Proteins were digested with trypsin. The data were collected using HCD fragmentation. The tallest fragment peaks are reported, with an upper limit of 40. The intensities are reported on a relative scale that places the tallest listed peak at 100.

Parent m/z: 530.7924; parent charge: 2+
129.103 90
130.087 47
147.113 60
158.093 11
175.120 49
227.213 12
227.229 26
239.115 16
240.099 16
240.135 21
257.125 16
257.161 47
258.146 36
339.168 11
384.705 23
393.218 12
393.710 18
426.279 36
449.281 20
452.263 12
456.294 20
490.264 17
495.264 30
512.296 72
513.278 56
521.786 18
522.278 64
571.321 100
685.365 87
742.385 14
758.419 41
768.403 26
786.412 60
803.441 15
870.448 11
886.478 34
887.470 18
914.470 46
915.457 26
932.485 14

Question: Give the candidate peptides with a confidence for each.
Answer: RLSVDNTQK
Confidence: 0.99
Other possibilities: nothing close

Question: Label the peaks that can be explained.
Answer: 147.113 is y_1; 490.264 is y_4; 456.294 is b_4; 571.321 is b_5; 685.365 is b_6; 786.412 is b_7; 393.710 is b_7++; 914.470 is b_8; 129.103 is y_1-H2O; 130.087 is y_1-NH3; 257.161 is y_2-H2O; 258.146 is y_2-NH3; 768.403 is b_7-H2O; 384.705 is b_7-H2O++; 758.419 is a_7; 886.478 is a_8; 521.786 is parent-H2O++; 522.278 is parent-NH3++

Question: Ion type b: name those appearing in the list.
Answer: b4, b5, b6, b7 and b8.